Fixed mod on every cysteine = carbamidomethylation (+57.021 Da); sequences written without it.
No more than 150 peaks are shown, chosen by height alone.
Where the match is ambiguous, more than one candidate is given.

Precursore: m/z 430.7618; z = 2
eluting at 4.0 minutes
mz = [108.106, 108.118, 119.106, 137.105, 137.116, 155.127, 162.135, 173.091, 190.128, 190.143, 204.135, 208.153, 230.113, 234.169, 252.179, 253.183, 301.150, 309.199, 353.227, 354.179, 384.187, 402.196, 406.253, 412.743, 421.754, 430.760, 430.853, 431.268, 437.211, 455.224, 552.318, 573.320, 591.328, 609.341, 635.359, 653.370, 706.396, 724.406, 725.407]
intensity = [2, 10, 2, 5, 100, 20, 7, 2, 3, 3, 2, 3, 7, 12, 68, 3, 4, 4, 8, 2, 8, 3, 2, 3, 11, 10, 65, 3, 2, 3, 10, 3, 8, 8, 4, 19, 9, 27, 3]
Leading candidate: K[+8.0142]ATGAATPK[+8.0142] (confidence 99%)
Modified residues: a heavy SILAC label on K1 and a heavy SILAC label on K9
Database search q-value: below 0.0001
Protein's organism: Homo sapiens
Precursor neutral mass: 859.509 Da
Assigned peaks: 137.116 y1-H2O+ | 155.127 y1+ | 173.091 int(AT) | 190.143 b2-H2O+ | 208.153 b2+ | 230.113 int(ATG) | 234.169 y2-H2O+ | 252.179 y2+ | 253.183 y2+ isotope | 301.150 int(ATGA) | 309.199 b3+ | 353.227 y3+ | 406.253 y4-H2O+ | 421.754 precursor-H2O++ | 430.760 precursor++ | 552.318 y6+ | 591.328 b7-H2O+ | 609.341 b7+ | 635.359 y7-H2O+ | 653.370 y7+ | 706.396 b8+ | 724.406 y8+ | 725.407 y8+ isotope

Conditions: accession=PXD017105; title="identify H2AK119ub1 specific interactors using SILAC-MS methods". Source species: Homo sapiens. Cleavage enzyme: trypsin. These are HCD spectra acquired on Q Exactive.